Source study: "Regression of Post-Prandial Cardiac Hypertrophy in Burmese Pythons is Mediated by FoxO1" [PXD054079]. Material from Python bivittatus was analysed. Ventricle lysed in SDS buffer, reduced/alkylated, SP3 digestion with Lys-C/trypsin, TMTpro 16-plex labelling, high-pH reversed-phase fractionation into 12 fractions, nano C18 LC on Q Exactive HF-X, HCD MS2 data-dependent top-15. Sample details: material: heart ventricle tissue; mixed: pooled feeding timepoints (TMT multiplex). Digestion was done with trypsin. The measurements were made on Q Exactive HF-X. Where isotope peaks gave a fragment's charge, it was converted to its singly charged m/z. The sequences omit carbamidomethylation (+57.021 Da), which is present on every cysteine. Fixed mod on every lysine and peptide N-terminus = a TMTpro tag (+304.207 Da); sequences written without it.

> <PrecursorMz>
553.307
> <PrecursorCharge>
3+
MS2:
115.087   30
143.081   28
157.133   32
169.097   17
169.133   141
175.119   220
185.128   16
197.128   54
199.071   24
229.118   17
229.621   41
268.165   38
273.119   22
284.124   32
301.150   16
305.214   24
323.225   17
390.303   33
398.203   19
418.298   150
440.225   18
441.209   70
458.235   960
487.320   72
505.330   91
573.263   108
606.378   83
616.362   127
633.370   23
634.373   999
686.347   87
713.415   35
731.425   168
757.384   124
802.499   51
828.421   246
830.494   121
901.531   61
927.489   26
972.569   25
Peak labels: {"175.119": "y1", "458.235": "y4", "229.621": "y4++", "573.263": "y5", "686.347": "y6", "757.384": "y7", "828.421": "y8", "927.489": "y9", "418.298": "b1", "505.330": "b2", "634.373": "b3", "731.425": "b4", "830.494": "b5", "901.531": "b6", "972.569": "b7", "273.119": "y2-NH3", "440.225": "y4-H2O", "441.209": "y4-NH3", "487.320": "b2-H2O", "616.362": "b3-H2O", "713.415": "b4-H2O", "390.303": "a1", "606.378": "a3", "802.499": "a5", "115.087": "AA-CO internal", "143.081": "AA internal", "157.133": "AL-CO internal", "169.097": "PA internal", "169.133": "PV-CO internal", "185.128": "AL internal", "197.128": "PV internal", "229.118": "LD internal", "268.165": "PVA internal", "284.124": "DPA internal", "305.214": "cleaved tag"}
Sequences that fit: {"ISEPVAALDPADR": "99%"}
Calculated mass: 1656.9007 Da | Intensity explained: 98% | Bonds covered: 10 of 12 | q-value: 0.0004 | Taxon: Python bivittatus | Neutral mass: 1656.899 Da